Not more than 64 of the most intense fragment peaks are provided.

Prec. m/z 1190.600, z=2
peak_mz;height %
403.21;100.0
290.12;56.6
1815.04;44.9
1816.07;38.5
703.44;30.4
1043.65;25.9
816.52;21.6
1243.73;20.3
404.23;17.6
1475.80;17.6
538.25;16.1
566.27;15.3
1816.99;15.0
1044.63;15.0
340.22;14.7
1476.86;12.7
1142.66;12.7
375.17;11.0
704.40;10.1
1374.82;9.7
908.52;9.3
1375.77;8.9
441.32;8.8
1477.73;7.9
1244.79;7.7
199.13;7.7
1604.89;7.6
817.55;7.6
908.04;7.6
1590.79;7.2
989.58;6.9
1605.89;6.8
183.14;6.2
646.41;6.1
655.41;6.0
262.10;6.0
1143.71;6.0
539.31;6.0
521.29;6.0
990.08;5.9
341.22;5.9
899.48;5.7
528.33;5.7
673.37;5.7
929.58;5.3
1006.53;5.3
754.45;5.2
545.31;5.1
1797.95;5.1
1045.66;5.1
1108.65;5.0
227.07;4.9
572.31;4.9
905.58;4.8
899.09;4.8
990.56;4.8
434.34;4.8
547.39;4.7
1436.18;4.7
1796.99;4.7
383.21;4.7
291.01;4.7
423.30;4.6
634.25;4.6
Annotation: 545.31 is y5+, 646.41 is y6+ +T, 703.44 is y7+ +G, 816.52 is y8+ +I, 929.58 is y9+ +I, 1043.65 is y10+ +N, 1142.66 is y11+ +V, 1243.73 is y12+ +T, 1374.82 is y13+ +M, 1475.80 is y14+ +T, 1604.89 is y15+ +E, 1815.04 is y17+ +PL, 908.04 is y17++, 989.58 is y18++ +Y, 290.12 is b2+ +C(cam)E, 403.21 is b3+ +L, 566.27 is b4+ +Y, 905.58 is b7+ +PLE, 1006.53 is b8+ +T, 528.33 is y5-NH3+, 1796.99 is y17-H2O+, 899.09 is y17-H2O++, 262.10 is a2+, 375.17 is a3+, 538.25 is a4+, 404.23 is b3+ M+1, 704.40 is y7+ M+1, 817.55 is y8+ M+1, 1044.63 is y10+ M+1, 1143.71 is y11+ M+1, 1244.79 is y12+ M+1, 1375.77 is y13+ M+1, 1476.86 is y14+ M+1, 1605.89 is y15+ M+1, 1816.07 is y17+ M+1
Peptide: C(cam)ELYPLETMTVNIIGTNNVAK [confident, 99%]
Calculated monoisotopic mass: 2379.1814 Da
Bonds covered: 14 of 20
From protein: Polysaccharide biosynthesis protein CapD (Nmar_0117, A9A156)
Residues: 93-113
Species: Nitrosopumilus maritimus
Residues whose order the peaks leave open: C1-E2, P5-L6, N17-K21

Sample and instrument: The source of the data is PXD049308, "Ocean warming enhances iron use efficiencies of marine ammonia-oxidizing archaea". Sample origin: Nitrosopumilus maritimus SCM1. Experimental condition: strain: SCM1; material: whole cells; medium: trace metal clean medium with 1 mM ammonia. The digest was prepared with trypsin. Data acquired on Orbitrap Fusion. Fragment m/z values are accurate only to about 0.5.